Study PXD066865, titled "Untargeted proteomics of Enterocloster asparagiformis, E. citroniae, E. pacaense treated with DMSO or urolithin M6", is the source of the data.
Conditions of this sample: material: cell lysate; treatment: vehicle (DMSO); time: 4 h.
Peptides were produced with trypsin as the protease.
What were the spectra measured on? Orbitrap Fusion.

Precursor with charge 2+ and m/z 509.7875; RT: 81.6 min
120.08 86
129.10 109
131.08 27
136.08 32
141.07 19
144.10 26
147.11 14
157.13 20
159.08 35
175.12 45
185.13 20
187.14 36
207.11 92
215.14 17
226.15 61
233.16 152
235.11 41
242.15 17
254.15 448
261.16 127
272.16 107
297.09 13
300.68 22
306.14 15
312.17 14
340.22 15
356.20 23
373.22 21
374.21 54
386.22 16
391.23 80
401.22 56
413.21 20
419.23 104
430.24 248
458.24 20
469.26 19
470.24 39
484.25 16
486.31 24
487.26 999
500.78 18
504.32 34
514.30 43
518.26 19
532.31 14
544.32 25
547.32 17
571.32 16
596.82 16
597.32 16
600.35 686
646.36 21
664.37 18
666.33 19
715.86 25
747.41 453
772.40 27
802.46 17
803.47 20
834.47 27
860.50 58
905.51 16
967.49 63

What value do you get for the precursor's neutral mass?
From (m/z − 1.00728) × 2 we get 1017.560 Da.

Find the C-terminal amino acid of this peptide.
The residue is arginine (R).

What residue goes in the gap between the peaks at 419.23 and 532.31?
The residue matching the gap of 113.08 is leucine or isoleucine (L/I), residue mass 113.08.

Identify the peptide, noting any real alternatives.
GTLFIGPGTR (very strong, 99%)

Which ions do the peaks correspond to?
487.26: y5, 600.35: y6, 747.41: y7, 254.15: b3-H2O, 430.24: y4, 233.16: internal LF-CO, 261.16: internal LF, 272.16: b3, 419.23: b4, 120.08: Imm-F, 391.23: a4, 860.50: y8, 401.22: b4-H2O, 374.21: y7^2, 175.12: y1, 514.30: b5-H2O, 470.24: y5-NH3, 187.14: internal TL-CO, 159.08: b2, 504.32: a5, 131.08: a2, 300.68: y6^2, 413.21: y4-NH3, 141.07: b2-H2O, 500.78: precursor-H2O^2, 215.14: internal TL, 571.32: b6-H2O, 532.31: b5

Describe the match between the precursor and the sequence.
The calculated value is m/z 509.7876, and the resulting error is -0.3 ppm.